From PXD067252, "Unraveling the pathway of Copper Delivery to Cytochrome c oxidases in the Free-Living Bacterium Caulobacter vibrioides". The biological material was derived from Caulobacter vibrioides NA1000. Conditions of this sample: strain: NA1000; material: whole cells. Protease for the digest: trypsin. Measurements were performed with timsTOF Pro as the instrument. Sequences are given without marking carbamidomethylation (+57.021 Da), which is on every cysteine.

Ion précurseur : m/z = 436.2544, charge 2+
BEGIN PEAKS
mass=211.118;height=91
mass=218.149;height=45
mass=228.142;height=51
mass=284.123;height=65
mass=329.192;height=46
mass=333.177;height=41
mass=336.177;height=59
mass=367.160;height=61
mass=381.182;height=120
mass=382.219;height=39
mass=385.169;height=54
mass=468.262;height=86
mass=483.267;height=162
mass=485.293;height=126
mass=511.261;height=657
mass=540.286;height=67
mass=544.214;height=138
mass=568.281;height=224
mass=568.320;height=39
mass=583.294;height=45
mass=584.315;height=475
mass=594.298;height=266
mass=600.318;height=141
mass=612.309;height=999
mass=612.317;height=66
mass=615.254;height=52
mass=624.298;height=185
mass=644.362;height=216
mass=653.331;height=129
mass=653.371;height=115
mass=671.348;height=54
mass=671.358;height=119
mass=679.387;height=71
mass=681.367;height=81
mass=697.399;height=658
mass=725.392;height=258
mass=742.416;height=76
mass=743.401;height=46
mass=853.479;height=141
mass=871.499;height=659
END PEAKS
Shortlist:
1. ARPGETIK: almost certain
Modifications: none
Chemical formula: C37H66N12O12
Theoretical neutral mass: 870.4923 Da
Precursor mass error: +2.2 ppm
Share of listed intensity explained: 66%
Protein match: DegP/HtrA-family serine protease (CCNA_02846, A0A0H3CA51)
Location: 377-384
Residues the ladder does not order: A1-R2, P3-G4
Peaks accounted for:
mz,ion
211.12,b2-NH3
228.14,b2
284.12,internal PGE
382.22,b4
385.17,internal PGET
483.27,a5
511.26,b5
584.32,a6
594.30,b6-H2O
612.31,b6
644.36,y6
697.40,a7
725.39,b7
871.50,parent